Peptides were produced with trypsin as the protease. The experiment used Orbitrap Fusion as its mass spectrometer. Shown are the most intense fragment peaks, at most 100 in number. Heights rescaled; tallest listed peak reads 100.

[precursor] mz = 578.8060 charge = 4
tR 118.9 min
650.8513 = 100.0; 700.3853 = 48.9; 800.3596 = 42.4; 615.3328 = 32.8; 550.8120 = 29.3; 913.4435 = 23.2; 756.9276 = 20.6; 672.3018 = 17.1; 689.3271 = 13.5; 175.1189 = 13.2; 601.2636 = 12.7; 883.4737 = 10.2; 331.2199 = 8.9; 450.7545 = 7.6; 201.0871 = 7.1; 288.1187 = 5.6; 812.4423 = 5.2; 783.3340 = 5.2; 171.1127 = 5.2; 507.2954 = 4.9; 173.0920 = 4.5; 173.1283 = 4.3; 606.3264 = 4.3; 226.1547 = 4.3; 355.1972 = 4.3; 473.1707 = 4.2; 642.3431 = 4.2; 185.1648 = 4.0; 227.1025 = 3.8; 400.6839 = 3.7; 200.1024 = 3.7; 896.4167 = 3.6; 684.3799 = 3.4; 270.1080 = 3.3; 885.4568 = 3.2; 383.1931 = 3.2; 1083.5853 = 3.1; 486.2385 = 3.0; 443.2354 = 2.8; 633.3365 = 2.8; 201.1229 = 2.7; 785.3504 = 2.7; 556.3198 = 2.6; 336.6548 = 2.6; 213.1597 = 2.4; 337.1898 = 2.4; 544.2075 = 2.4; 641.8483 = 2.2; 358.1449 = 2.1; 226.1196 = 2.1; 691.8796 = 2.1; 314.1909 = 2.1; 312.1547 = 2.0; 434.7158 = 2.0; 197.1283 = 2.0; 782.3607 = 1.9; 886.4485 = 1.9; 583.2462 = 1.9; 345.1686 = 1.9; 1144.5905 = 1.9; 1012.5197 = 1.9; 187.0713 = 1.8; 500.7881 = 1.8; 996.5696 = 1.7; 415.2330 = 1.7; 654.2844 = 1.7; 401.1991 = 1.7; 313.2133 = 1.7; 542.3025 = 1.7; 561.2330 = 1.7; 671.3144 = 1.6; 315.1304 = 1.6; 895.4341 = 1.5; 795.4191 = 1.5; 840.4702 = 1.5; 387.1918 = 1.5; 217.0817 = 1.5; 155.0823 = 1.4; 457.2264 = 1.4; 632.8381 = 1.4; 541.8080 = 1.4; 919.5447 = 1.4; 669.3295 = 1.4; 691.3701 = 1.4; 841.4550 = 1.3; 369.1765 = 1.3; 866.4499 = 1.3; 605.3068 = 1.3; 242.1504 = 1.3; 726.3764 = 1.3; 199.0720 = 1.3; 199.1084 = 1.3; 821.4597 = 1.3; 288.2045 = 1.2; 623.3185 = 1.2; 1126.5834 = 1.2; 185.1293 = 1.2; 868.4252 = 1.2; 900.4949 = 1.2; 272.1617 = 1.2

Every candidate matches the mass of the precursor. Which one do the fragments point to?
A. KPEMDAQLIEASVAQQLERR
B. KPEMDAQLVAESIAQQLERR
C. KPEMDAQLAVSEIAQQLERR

B, namely KPEMDAQLVAESIAQQLERR. Counting the matched b and y ions gives 17 for A, 22 for B and 19 for C.

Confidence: confident
Identified fragments: 650.8513 -> y11 2+, 700.3853 -> y12 2+, 800.3596 -> b7, 615.3328 -> y10 2+, 550.8120 -> y9 2+, 913.4435 -> b8, 756.9276 -> y13 2+, 672.3018 -> b6, 175.1189 -> y1, 601.2636 -> b5, 883.4737 -> y7-NH3, 331.2199 -> y2, 450.7545 -> y7 2+, 201.0871 -> internal AE, 288.1187 -> internal AES, 812.4423 -> y6-NH3, 783.3340 -> b7-NH3, 171.1127 -> internal VA, 507.2954 -> y8 2+, 173.0920 -> internal AE-CO, 173.1283 -> internal SI-CO, 606.3264 -> y10-H2O 2+, 226.1547 -> b2, 355.1972 -> b3, 473.1707 -> internal PEMD, 642.3431 -> y11-NH3 2+, 185.1648 -> internal LV-CO, 227.1025 -> internal PE, 400.6839 -> b7 2+, 200.1024 -> internal AQ, 896.4167 -> b8-NH3, 684.3799 -> y5-NH3, 270.1080 -> internal AES-H2O, 1083.5853 -> y9-NH3, 486.2385 -> b4, 443.2354 -> y3-NH3, 201.1229 -> internal SI, 556.3198 -> y4-NH3, 336.6548 -> b6 2+, 213.1597 -> internal LV, 337.1898 -> b3-H2O, 544.2075 -> internal PEMDA, 641.8483 -> y11-H2O 2+, 358.1449 -> internal PEM, 314.1909 -> y2-NH3, 1012.5197 -> b9, 187.0713 -> internal DA, 415.2330 -> y6 2+, 654.2844 -> b6-H2O, 542.3025 -> y9-NH3 2+, 315.1304 -> internal DAQ, 895.4341 -> b8-H2O, 217.0817 -> internal ES, 457.2264 -> b8 2+, 541.8080 -> y9-H2O 2+, 242.1504 -> internal QL, 199.0720 -> internal ES-H2O, 199.1084 -> internal PE-CO, 185.1293 -> internal IA, 900.4949 -> y7, 272.1617 -> internal SIA